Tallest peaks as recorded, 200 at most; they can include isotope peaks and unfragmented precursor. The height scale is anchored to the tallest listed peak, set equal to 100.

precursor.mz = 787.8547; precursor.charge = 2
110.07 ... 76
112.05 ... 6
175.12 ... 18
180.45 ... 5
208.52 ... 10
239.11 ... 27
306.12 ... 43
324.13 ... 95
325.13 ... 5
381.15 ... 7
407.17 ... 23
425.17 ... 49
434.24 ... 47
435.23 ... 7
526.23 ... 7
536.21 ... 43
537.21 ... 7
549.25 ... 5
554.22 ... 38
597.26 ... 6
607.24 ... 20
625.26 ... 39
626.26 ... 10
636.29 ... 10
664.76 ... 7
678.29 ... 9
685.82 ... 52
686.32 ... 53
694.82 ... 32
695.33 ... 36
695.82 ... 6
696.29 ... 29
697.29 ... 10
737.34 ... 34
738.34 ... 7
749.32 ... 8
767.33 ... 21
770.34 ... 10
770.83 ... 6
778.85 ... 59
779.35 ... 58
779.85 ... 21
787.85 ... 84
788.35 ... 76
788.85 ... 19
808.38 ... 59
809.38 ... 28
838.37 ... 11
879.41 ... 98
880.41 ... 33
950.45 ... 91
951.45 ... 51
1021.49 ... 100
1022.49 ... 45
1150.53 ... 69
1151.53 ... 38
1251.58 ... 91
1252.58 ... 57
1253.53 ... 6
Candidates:
1) GEHTEAAAATSDSTAR (99%)
PTMs: none; Formula: C61H99N21O28; Calculated mass: 1573.6968 Da; Mass error: -1.3 ppm; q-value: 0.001; Cleavage: one end was not made by the enzyme
Peaks accounted for:
110.07 H immonium
175.12 y1
239.11 int. HT
306.12 b3-H2O
324.13 b3
325.13 b3 M+1
407.17 b4-H2O
425.17 b4
434.24 y4
435.23 y4 M+1
526.23 a5
536.21 b5-H2O
537.21 b5-H2O M+1
554.22 b5
597.26 a6
607.24 b6-H2O
625.26 b6
636.29 y6
678.29 b7-H2O
685.82 y14-H2O²⁺
686.32 y14-H2O²⁺ M+1
694.82 y14²⁺
695.33 y14²⁺ M+1
696.29 b7
697.29 b7 M+1
737.34 y7
738.34 y7 M+1
749.32 b8-H2O
767.33 b8
778.85 p-H2O²⁺
779.35 p-H2O²⁺ M+1
779.85 p-H2O²⁺ M+2
787.85 p²⁺
788.35 p²⁺ M+1
788.85 p²⁺ M+2
808.38 y8
809.38 y8 M+1
838.37 b9
879.41 y9
880.41 y9 M+1
950.45 y10
951.45 y10 M+1
1021.49 y11
1022.49 y11 M+1
1150.53 y12
1151.53 y12 M+1
1251.58 y13
1252.58 y13 M+1

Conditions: Taxonomy: Amycolatopsis mediterranei S699. Experimental condition: material: cells. Proteins were proteolysed with trypsin. Spectra were acquired on Q Exactive.